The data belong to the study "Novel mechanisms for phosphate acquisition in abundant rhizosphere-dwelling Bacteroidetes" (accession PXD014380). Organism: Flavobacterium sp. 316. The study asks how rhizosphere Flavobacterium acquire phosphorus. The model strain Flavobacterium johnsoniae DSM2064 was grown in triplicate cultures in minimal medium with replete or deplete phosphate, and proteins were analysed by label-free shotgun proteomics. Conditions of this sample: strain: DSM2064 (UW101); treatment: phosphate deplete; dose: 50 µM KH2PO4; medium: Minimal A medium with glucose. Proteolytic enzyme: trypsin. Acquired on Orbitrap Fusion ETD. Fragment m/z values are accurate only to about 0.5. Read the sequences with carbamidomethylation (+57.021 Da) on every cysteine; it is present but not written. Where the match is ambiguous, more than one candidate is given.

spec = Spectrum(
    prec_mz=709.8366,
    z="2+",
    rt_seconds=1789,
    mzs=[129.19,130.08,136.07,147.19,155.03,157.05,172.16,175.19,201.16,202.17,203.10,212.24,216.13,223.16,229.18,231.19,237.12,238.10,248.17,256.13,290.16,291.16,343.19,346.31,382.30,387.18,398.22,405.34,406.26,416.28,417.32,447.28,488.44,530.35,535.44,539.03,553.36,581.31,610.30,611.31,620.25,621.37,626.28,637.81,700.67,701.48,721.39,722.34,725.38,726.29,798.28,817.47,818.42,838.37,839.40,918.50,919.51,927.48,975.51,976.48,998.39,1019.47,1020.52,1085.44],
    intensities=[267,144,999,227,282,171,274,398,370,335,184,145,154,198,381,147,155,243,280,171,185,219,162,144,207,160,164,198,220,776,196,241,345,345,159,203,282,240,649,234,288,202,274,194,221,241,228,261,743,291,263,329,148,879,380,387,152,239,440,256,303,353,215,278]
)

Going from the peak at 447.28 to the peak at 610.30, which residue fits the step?
gap=163.02; residue=tyrosine (Y); residue mass=163.06

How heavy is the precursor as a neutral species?
1417.659 Da, where the mass equals 2 times (m/z − 1.00728).

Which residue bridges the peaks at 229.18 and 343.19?
The gap equals 114.01 and corresponds to asparagine (N), which has a residue mass of 114.04.

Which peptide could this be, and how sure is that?
VENTHIDYTGNR [secure]

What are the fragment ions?
136.07 -> Imm-Y; 175.19 -> y1; 201.16 -> a2; 229.18 -> b2; 343.19 -> b3; 346.31 -> y3; 405.34 -> b7^2; 416.28 -> a4; 447.28 -> y4; 488.44 -> y8^2; 539.03 -> y9^2; 553.36 -> a5; 581.31 -> b5; 610.30 -> y5; 611.31 -> y5 iso1; 725.38 -> y6; 726.29 -> y6 iso1; 838.37 -> y7; 839.40 -> y7 iso1; 975.51 -> y8; 976.48 -> y8 iso1